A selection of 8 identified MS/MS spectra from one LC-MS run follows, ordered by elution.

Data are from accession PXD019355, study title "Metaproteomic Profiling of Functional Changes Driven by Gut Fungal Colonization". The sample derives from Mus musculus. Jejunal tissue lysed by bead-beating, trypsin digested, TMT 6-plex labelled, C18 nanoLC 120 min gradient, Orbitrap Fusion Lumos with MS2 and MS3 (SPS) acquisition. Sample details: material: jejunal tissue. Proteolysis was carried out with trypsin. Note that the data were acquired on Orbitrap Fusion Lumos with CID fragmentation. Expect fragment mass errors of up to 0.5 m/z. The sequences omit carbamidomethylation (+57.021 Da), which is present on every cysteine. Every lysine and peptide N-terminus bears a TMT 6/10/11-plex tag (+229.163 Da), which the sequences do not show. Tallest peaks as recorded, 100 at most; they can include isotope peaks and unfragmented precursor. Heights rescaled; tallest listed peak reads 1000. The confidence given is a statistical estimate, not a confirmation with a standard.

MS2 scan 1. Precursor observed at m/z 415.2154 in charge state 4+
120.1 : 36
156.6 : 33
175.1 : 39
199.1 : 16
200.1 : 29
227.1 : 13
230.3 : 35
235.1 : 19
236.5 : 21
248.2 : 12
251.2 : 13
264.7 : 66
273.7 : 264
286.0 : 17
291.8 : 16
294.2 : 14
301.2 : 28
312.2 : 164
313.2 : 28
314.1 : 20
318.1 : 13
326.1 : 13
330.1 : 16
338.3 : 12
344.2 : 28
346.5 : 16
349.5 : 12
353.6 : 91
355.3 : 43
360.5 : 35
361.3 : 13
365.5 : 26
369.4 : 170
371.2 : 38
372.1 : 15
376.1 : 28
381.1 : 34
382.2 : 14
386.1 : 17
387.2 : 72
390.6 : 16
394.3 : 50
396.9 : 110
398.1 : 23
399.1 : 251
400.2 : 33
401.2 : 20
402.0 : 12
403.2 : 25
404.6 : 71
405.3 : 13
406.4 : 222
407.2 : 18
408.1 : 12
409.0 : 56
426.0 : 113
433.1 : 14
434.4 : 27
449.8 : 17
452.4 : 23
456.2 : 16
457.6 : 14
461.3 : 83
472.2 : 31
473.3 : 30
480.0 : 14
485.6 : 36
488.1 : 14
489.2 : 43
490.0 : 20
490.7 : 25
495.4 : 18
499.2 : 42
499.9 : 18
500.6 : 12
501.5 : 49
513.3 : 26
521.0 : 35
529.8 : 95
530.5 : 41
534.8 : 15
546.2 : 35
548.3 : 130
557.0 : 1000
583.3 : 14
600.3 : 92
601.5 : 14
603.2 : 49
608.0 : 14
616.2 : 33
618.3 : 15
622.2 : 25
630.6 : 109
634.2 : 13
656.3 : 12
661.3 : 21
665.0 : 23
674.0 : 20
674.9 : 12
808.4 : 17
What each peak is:
ion	m/z
y1 +R	175.1
y2 +H	312.2
y3 +S	399.1
y4 +F	546.2
y4²⁺	273.7
y5 +D	661.3
y7²⁺ +LF	461.3
y8²⁺ +H	529.8
y8³⁺	353.6
b1 +A	301.2
b3 +NG	472.2
b4 +Q	600.3
b5²⁺ +H	369.4
b6²⁺ +L	426.0
b8²⁺ +FD	557.0
b9²⁺ +F	630.6
b8-NH3²⁺ or b8-H2O²⁺	548.3
imm F	120.1
y3 M+1	400.2
b4 M+1	601.5
First choice: ANGQHLFDFSHR
ID confidence: 0.99
Alternative assignments: none close
Theoretical neutral mass: 1656.8324 Da
Precursor mass error: +0.1 ppm
Bond coverage: 10 of 11
Protein: Galectin-4 (Lgals4, Q8K419)

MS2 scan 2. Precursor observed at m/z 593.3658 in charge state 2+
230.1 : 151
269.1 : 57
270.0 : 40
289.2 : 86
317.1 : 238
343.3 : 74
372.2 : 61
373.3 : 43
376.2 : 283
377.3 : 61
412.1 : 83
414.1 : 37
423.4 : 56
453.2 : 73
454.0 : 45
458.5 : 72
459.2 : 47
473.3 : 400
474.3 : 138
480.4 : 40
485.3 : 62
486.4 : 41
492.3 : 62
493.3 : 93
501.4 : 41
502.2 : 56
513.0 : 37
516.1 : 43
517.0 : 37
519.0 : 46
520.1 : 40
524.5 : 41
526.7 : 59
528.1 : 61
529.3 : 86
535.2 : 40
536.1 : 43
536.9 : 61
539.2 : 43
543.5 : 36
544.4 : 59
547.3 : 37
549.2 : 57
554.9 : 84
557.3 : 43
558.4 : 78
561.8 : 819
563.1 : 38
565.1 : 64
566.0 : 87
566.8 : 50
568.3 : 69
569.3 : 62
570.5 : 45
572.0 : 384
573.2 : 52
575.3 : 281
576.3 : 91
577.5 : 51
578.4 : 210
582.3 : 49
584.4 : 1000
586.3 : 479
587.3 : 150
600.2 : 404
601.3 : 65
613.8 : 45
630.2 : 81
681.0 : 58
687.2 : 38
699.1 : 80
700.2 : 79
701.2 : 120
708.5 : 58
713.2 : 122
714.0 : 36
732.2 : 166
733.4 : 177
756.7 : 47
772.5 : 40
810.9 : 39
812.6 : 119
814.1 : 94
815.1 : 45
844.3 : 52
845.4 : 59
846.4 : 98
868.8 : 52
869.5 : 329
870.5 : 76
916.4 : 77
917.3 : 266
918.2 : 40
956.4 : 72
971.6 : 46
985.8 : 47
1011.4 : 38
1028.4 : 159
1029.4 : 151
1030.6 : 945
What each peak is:
ion	m/z
y1 +K	376.2
y2 +P	473.3
y3 +L	586.3
y4 +D	701.2
y6 +PA	869.5
b1 +S	317.1
b2 +P	414.1
b4 +AD	600.2
b5 +L	713.2
y3-H2O	568.3
a1	289.2
prec-H2O²⁺	584.4
y1 M+1	377.3
y2 M+1	474.3
y3 M+1	587.3
b4 M+1	601.3
y6 M+1	870.5
First choice: SPADLPK
ID confidence: 0.98
Alternative assignments: none close
Theoretical neutral mass: 1184.7171 Da
Precursor mass error: -0.0 ppm
Bond coverage: 6 of 6
Protein: Cathepsin Z (Ctsz, Q9WUU7)

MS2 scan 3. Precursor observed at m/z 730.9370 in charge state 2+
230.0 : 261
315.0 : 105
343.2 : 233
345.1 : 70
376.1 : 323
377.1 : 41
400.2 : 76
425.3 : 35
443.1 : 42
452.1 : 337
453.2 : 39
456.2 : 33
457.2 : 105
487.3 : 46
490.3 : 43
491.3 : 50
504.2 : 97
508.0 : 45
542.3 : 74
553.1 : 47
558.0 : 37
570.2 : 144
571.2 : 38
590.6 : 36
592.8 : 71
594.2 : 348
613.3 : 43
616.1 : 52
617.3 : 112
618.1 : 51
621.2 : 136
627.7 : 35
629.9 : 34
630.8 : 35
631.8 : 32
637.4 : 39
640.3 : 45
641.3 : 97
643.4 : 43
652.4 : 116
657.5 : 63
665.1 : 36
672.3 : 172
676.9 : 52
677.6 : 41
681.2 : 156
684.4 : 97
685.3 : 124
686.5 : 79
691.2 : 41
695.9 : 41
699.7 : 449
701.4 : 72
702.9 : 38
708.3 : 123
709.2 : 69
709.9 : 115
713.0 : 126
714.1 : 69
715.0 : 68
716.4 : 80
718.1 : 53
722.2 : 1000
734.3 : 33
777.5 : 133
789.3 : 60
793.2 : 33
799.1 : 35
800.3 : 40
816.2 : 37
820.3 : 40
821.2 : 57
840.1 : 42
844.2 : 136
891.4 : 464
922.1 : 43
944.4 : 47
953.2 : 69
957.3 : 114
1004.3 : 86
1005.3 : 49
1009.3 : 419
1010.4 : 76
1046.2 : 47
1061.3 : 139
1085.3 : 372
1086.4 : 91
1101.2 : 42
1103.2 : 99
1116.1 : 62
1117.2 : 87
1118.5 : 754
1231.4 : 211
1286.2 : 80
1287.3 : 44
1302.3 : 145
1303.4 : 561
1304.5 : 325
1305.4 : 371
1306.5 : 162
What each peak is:
ion	m/z
y1 +K	376.1
y2 +Q	504.2
y3 +L	617.3
y4 +C	777.5
y5 +N	891.4
y6 +I	1004.3
y7 +G	1061.3
y8 +G	1118.5
b1 +I	343.2
b2 +G	400.2
b3 +G	457.2
b4 +I	570.2
b5 +N	684.4
b6 +C	844.2
b7 +L	957.3
b8 +Q	1085.3
y2-NH3	487.3
a1	315.0
prec-H2O²⁺	722.2
y1 M+1	377.1
b4 M+1	571.2
y6 M+1	1005.3
b8 M+1	1086.4
First choice: IGGINCLQK
ID confidence: 0.99
Alternative assignments: none close
Theoretical neutral mass: 1459.8587 Da
Precursor mass error: +0.5 ppm
Bond coverage: 8 of 8

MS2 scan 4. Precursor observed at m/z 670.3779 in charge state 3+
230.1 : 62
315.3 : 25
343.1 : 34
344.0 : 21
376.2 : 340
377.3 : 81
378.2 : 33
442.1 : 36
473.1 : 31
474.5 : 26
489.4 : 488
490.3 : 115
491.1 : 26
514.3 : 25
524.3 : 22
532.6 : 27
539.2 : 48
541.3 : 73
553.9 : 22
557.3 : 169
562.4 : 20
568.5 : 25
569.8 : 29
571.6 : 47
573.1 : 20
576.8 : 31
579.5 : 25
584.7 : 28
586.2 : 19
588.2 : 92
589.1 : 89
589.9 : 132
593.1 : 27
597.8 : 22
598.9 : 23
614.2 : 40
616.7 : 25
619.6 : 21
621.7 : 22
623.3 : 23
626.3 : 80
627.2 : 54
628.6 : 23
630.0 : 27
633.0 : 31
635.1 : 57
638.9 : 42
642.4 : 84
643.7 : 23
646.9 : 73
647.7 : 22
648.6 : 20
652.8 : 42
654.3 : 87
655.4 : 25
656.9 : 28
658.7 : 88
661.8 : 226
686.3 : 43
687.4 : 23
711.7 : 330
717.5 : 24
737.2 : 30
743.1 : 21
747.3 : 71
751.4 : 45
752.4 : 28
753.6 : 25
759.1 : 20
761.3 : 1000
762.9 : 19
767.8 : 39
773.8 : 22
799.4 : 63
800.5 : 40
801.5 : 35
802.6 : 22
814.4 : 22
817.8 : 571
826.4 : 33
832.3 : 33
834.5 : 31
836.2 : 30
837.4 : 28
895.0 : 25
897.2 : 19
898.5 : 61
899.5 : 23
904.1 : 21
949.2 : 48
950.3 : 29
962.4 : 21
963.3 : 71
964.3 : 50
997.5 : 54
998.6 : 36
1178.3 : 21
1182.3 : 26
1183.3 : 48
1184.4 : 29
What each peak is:
ion	m/z
y1 +K	376.2
y2 +I	489.4
y3 +V	588.2
y4 +E	717.5
b10²⁺	711.7
b11²⁺ +V	761.3
b12²⁺ +I	817.8
b3-NH3	557.3
y1 M+1	377.3
y2 M+1	490.3
First choice: QESYVLDLDEVIK
ID confidence: 0.99
Alternative assignments: none close
Theoretical neutral mass: 2008.1134 Da
Precursor mass error: -0.8 ppm
Bond coverage: 4 of 12
Protein: Aldehyde dehydrogenase X, mitochondrial (Aldh1b1, Q9CZS1)

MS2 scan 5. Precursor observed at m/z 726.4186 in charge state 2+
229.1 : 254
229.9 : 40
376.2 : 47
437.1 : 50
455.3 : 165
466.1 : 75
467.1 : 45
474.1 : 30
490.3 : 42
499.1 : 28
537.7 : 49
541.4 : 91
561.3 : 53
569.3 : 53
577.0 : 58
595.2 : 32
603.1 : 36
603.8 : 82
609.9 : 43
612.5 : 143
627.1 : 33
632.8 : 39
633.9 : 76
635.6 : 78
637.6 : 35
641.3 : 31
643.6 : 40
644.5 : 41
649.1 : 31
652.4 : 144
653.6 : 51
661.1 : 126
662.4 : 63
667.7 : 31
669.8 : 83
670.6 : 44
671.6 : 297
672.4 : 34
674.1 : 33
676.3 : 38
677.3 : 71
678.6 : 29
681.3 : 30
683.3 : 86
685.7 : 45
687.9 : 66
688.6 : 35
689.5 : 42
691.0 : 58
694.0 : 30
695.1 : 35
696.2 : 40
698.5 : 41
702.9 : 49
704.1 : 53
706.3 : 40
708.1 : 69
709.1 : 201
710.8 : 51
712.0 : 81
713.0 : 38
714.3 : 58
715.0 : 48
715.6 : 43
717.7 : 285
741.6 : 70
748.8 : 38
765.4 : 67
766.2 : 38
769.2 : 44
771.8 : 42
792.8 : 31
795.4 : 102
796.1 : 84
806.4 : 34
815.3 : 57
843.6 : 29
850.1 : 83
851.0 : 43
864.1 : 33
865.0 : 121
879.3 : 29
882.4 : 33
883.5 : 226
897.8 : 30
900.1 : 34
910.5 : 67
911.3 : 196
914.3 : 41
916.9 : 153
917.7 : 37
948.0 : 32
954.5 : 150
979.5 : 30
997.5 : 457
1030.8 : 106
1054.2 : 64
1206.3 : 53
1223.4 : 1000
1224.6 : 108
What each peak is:
ion	m/z
y2 +PL	229.1
y4 +PE	455.3
y5 +N	569.3
y6 +N	683.3
y8 +DI	911.3
b3 +VLV	541.4
b6 +DIN	883.5
b7 +N	997.5
b9 +PE	1223.4
b7-H2O	979.5
prec-H2O²⁺	717.7
b9 M+1	1224.6
First choice: VLVDINNPEPL
ID confidence: 0.99
Alternative assignments: none close
Theoretical neutral mass: 1450.8234 Da
Precursor mass error: -0.5 ppm
Bond coverage: 5 of 10
Protein: T-complex protein 1 subunit epsilon (Cct5, P80316)

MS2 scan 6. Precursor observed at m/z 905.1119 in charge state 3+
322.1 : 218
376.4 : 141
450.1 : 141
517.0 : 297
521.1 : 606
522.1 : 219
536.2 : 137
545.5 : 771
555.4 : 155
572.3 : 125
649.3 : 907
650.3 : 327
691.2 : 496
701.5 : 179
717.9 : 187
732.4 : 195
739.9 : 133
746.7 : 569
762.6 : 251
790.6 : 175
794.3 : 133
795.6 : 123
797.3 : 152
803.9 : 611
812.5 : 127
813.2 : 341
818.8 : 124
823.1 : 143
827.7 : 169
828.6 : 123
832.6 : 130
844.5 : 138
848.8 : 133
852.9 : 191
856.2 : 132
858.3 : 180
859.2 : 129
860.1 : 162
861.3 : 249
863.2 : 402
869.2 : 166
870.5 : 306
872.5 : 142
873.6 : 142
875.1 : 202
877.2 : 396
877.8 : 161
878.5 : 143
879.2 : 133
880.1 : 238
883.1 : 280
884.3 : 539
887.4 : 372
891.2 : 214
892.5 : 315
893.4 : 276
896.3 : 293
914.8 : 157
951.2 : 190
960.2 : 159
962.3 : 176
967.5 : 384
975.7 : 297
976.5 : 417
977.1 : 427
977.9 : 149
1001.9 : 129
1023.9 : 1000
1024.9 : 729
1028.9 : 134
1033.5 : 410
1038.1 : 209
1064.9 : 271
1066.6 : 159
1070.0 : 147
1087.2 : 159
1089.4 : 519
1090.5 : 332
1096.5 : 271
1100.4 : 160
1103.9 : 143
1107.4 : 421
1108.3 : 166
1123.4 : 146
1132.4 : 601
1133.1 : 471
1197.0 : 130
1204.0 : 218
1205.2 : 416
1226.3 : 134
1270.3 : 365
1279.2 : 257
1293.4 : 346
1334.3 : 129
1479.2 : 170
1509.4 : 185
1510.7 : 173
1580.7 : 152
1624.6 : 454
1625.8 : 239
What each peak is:
ion	m/z
y2 +FR	322.1
y3 +Q	450.1
y4 +A	521.1
y5 +Q	649.3
y7 +TL	863.2
y9 +PE	1089.4
y12²⁺ +TED	717.9
y14²⁺ +GD	803.9
y15²⁺ +M	869.2
y16²⁺ +Y	951.2
b3 +LLV	555.4
b7	1107.4
b10²⁺ +GDT	691.2
b11 +E	1509.4
b12 +D	1624.6
b13²⁺ +P	861.3
b18²⁺	1132.4
b20²⁺ +QF	1270.3
b15-H2O²⁺	967.5
b16-H2O²⁺	1023.9
b18-H2O²⁺	1123.4
b5 or b12²⁺	813.2
b6 or b15²⁺	976.5
y4 M+1	522.1
y5 M+1	650.3
y9 M+1	1090.5
b7 M+1	1108.3
First choice: LLVEEYMGDTEDPETLQAQFR
ID confidence: 0.99
Alternative assignments: none close
Theoretical neutral mass: 2712.3156 Da
Precursor mass error: -0.6 ppm
Bond coverage: 15 of 20
Protein: Pyrethroid hydrolase Ces2a (Ces2a, Q8QZR3)

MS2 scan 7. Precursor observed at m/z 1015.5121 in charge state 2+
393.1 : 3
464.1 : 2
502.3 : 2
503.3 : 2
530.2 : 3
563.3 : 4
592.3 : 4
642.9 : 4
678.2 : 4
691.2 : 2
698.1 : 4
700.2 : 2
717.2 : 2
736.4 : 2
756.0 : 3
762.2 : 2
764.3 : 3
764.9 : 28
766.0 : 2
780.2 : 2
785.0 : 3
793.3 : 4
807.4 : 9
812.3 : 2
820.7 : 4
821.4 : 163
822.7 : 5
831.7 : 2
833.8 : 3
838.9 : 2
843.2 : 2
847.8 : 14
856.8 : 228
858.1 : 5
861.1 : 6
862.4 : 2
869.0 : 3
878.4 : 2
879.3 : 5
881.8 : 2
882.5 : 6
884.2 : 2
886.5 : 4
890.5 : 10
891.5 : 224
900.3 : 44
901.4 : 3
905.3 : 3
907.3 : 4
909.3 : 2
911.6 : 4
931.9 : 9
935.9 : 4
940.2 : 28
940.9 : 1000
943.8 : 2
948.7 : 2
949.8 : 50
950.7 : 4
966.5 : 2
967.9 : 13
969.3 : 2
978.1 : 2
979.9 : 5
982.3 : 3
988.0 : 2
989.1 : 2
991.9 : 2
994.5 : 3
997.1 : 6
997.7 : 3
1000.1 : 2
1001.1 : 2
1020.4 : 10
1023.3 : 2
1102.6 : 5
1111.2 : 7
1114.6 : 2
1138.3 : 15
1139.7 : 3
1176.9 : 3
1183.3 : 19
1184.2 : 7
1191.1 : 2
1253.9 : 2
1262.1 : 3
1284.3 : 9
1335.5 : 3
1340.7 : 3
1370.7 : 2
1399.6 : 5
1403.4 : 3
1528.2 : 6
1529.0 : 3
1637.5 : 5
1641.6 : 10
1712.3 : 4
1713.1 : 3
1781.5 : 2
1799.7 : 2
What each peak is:
ion	m/z
b12²⁺	821.4
b13²⁺ +A	856.8
b14²⁺ +S	900.3
b15²⁺ +V	949.8
First choice: YAVDDVQYTDEIASVL
ID confidence: 0.90
Alternative assignments: none close
Theoretical neutral mass: 2029.0095 Da
Precursor mass error: +0.1 ppm
Bond coverage: 4 of 15
Protein: Xaa-Pro dipeptidase (Pepd, Q11136)

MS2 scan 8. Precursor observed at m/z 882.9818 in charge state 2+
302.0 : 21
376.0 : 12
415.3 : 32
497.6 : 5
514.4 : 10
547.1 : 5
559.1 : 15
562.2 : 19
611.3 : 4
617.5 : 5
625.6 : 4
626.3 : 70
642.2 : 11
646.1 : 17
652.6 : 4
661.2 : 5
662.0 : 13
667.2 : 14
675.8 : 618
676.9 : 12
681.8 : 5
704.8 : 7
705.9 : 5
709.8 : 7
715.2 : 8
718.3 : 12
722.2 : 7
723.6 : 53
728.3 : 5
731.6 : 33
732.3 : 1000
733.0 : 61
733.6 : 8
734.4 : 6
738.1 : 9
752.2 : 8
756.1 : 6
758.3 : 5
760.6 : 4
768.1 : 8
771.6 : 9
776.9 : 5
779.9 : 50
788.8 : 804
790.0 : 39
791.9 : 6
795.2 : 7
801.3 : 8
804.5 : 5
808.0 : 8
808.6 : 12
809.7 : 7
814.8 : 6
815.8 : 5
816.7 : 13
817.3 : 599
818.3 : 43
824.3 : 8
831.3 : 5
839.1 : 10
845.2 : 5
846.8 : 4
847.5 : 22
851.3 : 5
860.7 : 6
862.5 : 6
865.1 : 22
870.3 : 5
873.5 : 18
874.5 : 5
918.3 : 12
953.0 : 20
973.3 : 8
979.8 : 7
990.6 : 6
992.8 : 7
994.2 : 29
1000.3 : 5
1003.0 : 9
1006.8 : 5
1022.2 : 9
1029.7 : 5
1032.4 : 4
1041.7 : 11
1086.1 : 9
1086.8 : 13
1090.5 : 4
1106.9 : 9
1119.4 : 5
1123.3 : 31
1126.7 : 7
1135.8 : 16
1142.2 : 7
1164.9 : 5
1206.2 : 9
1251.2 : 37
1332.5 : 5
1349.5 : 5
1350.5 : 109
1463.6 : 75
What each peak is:
ion	m/z
y3 +LGL	302.0
y4 +I	415.3
b5	733.0
b7 +NF	994.2
b8 +E	1123.3
b9 +Q	1251.2
b10 +V	1350.5
b11 +I	1463.6
First choice: SELSSNFEQVILGL
ID confidence: 0.90
Alternative assignments: none close
Theoretical neutral mass: 1763.9508 Da
Precursor mass error: -1.0 ppm
Bond coverage: 6 of 13
Protein: Annexin A4 (Anxa4, P97429)